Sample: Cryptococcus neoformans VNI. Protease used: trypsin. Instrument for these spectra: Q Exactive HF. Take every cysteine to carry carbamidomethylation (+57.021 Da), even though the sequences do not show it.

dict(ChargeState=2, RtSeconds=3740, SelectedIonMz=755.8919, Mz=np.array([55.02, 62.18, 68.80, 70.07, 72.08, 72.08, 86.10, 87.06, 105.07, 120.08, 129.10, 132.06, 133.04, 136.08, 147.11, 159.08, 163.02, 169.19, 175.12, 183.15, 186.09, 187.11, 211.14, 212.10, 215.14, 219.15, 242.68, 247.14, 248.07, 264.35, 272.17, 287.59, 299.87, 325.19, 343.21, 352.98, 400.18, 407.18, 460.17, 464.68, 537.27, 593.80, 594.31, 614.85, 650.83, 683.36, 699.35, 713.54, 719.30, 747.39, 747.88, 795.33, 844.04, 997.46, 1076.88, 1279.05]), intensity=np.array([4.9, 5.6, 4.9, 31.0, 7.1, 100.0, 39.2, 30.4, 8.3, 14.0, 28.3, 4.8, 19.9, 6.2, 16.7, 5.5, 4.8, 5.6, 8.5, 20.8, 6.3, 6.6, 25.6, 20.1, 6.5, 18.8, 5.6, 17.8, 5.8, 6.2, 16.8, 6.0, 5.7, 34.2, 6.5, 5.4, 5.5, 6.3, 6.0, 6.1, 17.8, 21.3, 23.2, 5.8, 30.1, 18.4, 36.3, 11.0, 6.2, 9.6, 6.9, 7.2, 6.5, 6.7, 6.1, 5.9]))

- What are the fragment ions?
  y1 +R 175.12; y2 +P 272.17; y3 +A 343.21; y6 +GPW 683.36; y10^2 593.80; y11^2 +N 650.83; y12^2 +P 699.35; b2 +IP 211.14; b3 +N 325.19; b5 +PD 537.27; a2 183.15; p-NH3^2 747.39; int. PN 212.10; imm. P 70.07; imm. L/I 86.10; imm. N 87.06; imm. Y 136.08; y10^2 13C 594.31

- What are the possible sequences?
  1. IPNPDYKGPWAPR (99%)

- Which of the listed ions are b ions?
  b2, b3 and b5.